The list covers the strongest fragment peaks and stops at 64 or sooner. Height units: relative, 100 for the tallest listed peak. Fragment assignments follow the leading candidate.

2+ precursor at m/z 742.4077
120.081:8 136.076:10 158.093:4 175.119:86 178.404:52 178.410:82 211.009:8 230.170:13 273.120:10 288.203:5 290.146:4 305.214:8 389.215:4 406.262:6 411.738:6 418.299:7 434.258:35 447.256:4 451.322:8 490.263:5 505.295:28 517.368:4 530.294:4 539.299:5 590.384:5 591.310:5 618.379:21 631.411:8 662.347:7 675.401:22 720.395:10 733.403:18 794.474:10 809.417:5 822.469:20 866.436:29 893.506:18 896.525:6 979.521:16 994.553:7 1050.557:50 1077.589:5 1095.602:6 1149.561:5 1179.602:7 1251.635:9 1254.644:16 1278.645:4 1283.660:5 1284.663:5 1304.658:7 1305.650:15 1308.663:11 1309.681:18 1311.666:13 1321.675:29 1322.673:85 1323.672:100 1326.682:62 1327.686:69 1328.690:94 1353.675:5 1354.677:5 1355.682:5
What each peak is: immonium F = 120.08 | y1-NH3 = 158.09 | y1 = 175.12 | y2-NH3 = 273.12 | y2 = 290.15 | intact tag = 305.21 | y3 = 389.22 | a1 = 406.26 | b1 = 434.26 | y4 = 490.26 | b2 = 505.30 | a3 = 590.38 | y5 = 591.31 | b3 = 618.38 | y6 = 662.35 | b4 = 675.40 | precursor-H2O++ = 733.40 | a5 = 794.47 | y7 = 809.42 | b5 = 822.47 | y8 = 866.44 | b6 = 893.51 | y9 = 979.52 | b7 = 994.55 | y10 = 1050.56 | b8-H2O = 1077.59 | b8 = 1095.60
Sequence: [TMTpro]-EAIGFATTVDR (confident)
Modified residues: a TMTpro tag on the N-terminus; Mass error: +0.4 ppm; Bonds covered: 10 of 10; From protein: E3 ubiquitin-protein ligase UBR2 (UBR2, Q8IWV8); Measured neutral mass: 1482.801 Da

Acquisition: Taxon: Homo sapiens. Cells lysed in 8 M urea/EPPS, reduced (TCEP), alkylated (iodoacetamide), methanol-chloroform precipitated, trypsin digested, TMT labelled and fractionated; analysed on Orbitrap Fusion Lumos. The proteins were cleaved with trypsin. Data were collected with HCD fragmentation on Orbitrap Fusion Lumos.